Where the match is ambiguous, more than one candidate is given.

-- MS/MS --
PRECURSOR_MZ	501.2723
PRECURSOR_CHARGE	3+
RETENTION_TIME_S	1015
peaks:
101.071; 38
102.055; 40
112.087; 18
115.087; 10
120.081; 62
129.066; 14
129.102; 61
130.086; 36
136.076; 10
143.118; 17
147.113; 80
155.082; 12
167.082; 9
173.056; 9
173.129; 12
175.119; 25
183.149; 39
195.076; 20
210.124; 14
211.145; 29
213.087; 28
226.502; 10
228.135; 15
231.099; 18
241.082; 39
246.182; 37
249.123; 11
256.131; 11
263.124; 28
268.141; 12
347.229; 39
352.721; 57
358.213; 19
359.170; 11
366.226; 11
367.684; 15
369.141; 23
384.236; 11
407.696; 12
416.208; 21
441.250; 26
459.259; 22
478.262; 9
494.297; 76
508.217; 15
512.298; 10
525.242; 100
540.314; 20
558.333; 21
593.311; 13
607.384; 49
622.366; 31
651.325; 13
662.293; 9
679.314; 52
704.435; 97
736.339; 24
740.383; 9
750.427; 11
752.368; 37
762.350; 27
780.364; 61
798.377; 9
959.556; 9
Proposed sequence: EEQRPGTPLFTVK
Estimated confidence: confident
Chemical formula: C67H108N18O21
From protein: Elongation factor 2 (EFT1, P32324)
Neutral mass: 1500.795 Da
Ion assignments: 147.113 [y1], 246.182 [y2], 347.229 [y3], 494.297 [y4], 607.384 [y5], 704.435 [y6], 352.721 [y6^2], 959.556 [y9], 558.333 [y10^2], 622.366 [y11^2], 798.377 [b7], 129.102 [y1-H2O], 130.086 [y1-NH3], 241.082 [b2-H2O], 369.141 [b3-H2O], 525.242 [b4-H2O], 263.124 [b4-H2O^2], 679.314 [b6-H2O], 780.364 [b7-H2O], 102.055 [a1], 231.099 [a2], 155.082 [int. PG], 183.149 [int. PL-CO], 211.145 [int. PL], 249.123 [int. FT], 256.131 [int. PGT], 358.213 [int. PLF], 459.259 [int. TPLF], 101.071 [imm Q], 112.087 [imm R-NH3], 120.081 [imm F]

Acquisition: This one is from Saccharomyces cerevisiae. Experimental condition: strain: W303 background; material: cell extract immunoprecipitate; time: mid S-phase; extract: IgG immunoprecipitation, gel lane cut into 40 slices. The protease used was trypsin. Instrument for these spectra: Orbitrap Exploris 480.